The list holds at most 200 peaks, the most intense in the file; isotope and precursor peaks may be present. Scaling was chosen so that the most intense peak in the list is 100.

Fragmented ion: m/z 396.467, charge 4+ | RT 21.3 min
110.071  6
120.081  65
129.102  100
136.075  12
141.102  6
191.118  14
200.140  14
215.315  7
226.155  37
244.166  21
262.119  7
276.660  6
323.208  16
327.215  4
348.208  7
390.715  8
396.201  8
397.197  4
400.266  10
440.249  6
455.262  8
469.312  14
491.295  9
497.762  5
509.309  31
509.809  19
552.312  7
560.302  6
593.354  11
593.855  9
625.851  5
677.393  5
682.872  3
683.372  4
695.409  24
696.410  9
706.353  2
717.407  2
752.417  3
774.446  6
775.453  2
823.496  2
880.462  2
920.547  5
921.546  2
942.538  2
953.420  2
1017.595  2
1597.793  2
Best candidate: AFNLEKQNHTPRK - 0.85
Bonds covered: 4 of 12
Protein match: Non-POU domain-containing octamer-binding protein (Nono, Q99K48)
Organism: Mus musculus
Stretches of unproven order: A1-F2, L4-Q7, N8-T10, P11-K13
Fragment ions:
ion	m/z
y1-H2O	129.10
imm. F	120.08
a2	191.12
y3	400.27
imm. H	110.07
y9-H2O 2+	560.30
y10 2+	625.85
y11 2+ iso1	683.37
y11 2+	682.87
y6	752.42

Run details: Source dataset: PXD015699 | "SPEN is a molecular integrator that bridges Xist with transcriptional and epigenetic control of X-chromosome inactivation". The sample derives from Mus musculus. Recorded for this sample: material: nuclear extract; extract: GFP-trap immunoprecipitate. Digestion was done with trypsin. Which instrument and fragmentation? Q Exactive HF-X and HCD.